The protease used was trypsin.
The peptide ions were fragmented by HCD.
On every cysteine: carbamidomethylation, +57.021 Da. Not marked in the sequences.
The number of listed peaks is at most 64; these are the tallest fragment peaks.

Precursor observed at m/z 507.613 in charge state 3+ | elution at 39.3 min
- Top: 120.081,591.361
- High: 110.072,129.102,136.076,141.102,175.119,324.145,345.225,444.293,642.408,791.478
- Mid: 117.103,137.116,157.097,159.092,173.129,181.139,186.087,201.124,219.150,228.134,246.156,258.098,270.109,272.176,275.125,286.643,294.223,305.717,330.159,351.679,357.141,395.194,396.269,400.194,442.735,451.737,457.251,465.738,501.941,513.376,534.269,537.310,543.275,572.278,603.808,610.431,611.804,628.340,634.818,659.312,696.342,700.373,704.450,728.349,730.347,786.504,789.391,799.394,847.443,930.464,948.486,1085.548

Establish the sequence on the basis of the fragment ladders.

With a charge of 3+, the precursor at m/z 507.613 amounts to 1519.817 Da as a neutral molecule.

y series from the C-terminal end, starting value H2O + H+ (19.018):
y1 175.119: +156.101 = R
y2 246.156: +71.037 = A
y3 345.225: +99.069 = V
y4 444.293: +99.068 = V
y5 591.361: +147.068 = F
y6 704.450: +113.089 = L/I
y7 791.478: +87.028 = S
MH+ - last y ion: 729.35 = residues not identified by this step

In the b series, reading runs from the N-terminus and begins at a proton (1.007):
b? 457.251: +456.244 = residues not identified by this step
b? 572.278: +115.027 = D
b? 659.312: +87.034 = S
b? 730.347: +71.035 = A
b? 930.464: +200.117 = a gap (could be L/I + S, or T + V, in either order)

That gives [gap 456.244]DSASLFVVAR; these steps do not settle the rest. Each L may be isoleucine.

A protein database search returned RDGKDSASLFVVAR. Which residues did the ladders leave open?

The gap of 456.244 is RDGK, calculated 456.244.
Its calculated mass is 1519.811 Da, and the precursor gives 1519.817.

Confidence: 0.99
Marked peaks:
120.081 imm(F)
173.129 int(SL-CO)
175.119 y1
201.124 int(SL)
246.156 y2
286.643 b5++
330.159 b6++
345.225 y3
444.293 y4
457.251 b4
465.738 b9++
501.941 precursor-NH3+++
572.278 b5
591.361 y5
659.312 b6
704.450 y6
730.347 b7
791.478 y7
930.464 b9